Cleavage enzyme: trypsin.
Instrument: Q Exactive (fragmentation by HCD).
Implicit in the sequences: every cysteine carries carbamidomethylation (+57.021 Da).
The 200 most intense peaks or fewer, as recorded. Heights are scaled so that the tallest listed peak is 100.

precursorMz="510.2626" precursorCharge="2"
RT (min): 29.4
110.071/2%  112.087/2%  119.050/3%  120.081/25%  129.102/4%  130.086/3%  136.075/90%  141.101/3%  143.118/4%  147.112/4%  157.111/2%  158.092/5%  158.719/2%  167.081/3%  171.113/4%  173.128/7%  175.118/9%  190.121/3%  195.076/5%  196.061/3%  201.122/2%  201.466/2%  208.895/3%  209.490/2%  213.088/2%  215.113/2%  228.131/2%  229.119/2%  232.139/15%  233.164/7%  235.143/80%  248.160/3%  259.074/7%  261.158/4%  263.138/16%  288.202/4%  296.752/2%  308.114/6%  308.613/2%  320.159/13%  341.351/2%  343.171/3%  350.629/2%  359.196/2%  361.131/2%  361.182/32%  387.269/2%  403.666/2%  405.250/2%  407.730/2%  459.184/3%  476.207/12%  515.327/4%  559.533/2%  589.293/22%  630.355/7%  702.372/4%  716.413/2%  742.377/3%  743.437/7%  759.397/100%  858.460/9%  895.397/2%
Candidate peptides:
#1 EM(+15.99)LDQVLR (0.90)
Theoretical neutral mass: 1018.5117 Da | Precursor mass error: -1.1 ppm | Matched intensity: 8% | Neutral mass: 1018.511 Da | Order taken from the database: E1-M2
Fragment assignments: 175.118 [y1], 288.202 [y2], 387.269 [y3], 515.327 [y4], 630.355 [y5], 743.437 [y6], 158.092 [y1-NH3], 213.088 [b2-CH4SO], 259.074 [b2-H2O], 112.087 [imm(R-NH3)]